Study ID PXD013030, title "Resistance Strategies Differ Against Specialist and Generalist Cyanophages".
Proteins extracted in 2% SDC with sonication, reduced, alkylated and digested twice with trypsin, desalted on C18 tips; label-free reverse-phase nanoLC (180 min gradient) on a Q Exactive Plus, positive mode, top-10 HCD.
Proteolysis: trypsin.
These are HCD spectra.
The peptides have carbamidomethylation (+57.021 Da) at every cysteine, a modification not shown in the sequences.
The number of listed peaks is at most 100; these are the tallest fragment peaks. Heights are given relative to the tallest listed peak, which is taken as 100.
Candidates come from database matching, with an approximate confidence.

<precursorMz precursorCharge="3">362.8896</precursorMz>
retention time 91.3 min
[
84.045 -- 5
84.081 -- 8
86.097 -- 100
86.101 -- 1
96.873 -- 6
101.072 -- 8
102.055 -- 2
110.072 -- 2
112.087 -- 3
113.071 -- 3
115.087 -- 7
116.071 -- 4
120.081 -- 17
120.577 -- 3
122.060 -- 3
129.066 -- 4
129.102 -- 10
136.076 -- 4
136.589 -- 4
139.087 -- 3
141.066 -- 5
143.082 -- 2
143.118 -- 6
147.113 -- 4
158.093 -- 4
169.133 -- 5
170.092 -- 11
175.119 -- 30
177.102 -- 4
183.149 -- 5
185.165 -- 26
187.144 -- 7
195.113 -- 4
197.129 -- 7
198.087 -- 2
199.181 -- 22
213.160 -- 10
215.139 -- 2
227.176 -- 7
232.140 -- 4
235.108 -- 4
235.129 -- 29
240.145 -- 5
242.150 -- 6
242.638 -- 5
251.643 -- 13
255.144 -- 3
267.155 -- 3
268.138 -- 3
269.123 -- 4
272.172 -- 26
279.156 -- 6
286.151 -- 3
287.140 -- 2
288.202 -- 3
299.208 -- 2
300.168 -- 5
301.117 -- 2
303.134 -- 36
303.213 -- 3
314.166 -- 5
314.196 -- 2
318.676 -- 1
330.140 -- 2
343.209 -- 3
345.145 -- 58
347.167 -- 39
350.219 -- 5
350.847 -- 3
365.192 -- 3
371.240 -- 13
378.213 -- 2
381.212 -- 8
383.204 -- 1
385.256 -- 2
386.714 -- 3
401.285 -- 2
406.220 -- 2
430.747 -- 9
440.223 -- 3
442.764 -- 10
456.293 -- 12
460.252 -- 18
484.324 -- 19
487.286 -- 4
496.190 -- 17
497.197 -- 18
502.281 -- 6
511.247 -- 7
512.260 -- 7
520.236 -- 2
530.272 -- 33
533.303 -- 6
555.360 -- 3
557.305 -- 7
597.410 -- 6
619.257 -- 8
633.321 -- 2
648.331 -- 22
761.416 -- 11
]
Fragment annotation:
147.113 → y1
303.213 → y2
533.303 → y4
267.155 → y4²⁺
648.331 → y5
761.416 → y6
381.212 → y6²⁺
430.747 → y7²⁺
487.286 → y8²⁺
227.176 → b2
129.102 → y1-H2O
199.181 → a2
84.045 → imm(E-H2O)
84.081 → imm(K-NH3)
86.097 → imm(L/I)
102.055 → imm(E)
112.087 → imm(R-NH3)
Proposed sequence: LLVIDTERK (very strong)
Modifications: none
Chemical formula: C48H87N13O15
Observed mass: 1085.647 Da